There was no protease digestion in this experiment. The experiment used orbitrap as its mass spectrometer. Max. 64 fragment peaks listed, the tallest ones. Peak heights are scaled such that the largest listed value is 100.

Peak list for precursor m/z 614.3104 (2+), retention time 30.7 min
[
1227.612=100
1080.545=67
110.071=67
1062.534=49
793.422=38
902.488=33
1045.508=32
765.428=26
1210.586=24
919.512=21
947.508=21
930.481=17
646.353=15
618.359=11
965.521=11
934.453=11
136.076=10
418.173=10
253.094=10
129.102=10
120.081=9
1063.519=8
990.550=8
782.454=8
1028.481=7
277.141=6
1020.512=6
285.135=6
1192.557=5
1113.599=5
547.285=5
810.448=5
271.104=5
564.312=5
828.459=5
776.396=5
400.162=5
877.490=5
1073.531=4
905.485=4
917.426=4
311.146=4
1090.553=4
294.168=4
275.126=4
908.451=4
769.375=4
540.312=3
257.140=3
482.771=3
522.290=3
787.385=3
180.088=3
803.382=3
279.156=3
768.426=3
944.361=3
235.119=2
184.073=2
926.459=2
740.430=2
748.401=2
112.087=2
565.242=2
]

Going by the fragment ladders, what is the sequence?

The uncharged mass of the precursor at m/z 614.3104 (2+) is 1226.606 Da.

y series, C-terminal end first, starting from the mass of water plus a proton (19.018):
y ion 418.173: +399.155 = an unread stretch
y ion 565.242: +147.069 = F
y ion 934.453: +369.211 = an unread stretch
y ion 1090.553: +156.100 = R
MH+ exceeds the last y ion by 137.06, corresponding to H

b series, reading in from the N-terminus, initial value a proton (1.007):
b2 294.168: +293.161 = tentatively H + R, order unknown
b4 564.312: +270.144 = tentatively N + R, order unknown
b6 810.448: +246.136 = tentatively F + V, order unknown
b7 947.508: +137.060 = H
b8 1062.534: +115.026 = D
Subtracting water and the last b ion from MH+: 147.07 = F

The complement of y 565.242 lies 99.07 from b 564.312: V

Sequence with mass gaps: HR(270.144 Da)VFHDF.

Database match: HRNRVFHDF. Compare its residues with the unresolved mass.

270.144: NR, 270.144 by calculation
Peptide mass: 1226.606 Da (calculated).

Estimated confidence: almost certain, 99%
Peak assignments: 110.071 -> imm H; 112.087 -> imm R-NH3; 120.081 -> imm F; 253.094 -> internal-HD; 257.140 -> internal-FH-CO; 277.141 -> b2-NH3; 285.135 -> internal-FH; 294.168 -> b2; 400.162 -> y3-H2O; 418.173 -> y3; 547.285 -> b4-NH3; 564.312 -> b4; 565.242 -> y4; 646.353 -> b5-NH3; 782.454 -> a6; 793.422 -> b6-NH3; 803.382 -> y6-NH3; 810.448 -> b6; 917.426 -> y7-NH3; 919.512 -> a7; 930.481 -> b7-NH3; 934.453 -> y7; 947.508 -> b7; 1045.508 -> b8-NH3; 1062.534 -> b8; 1073.531 -> y8-NH3; 1090.553 -> y8; 1227.612 -> p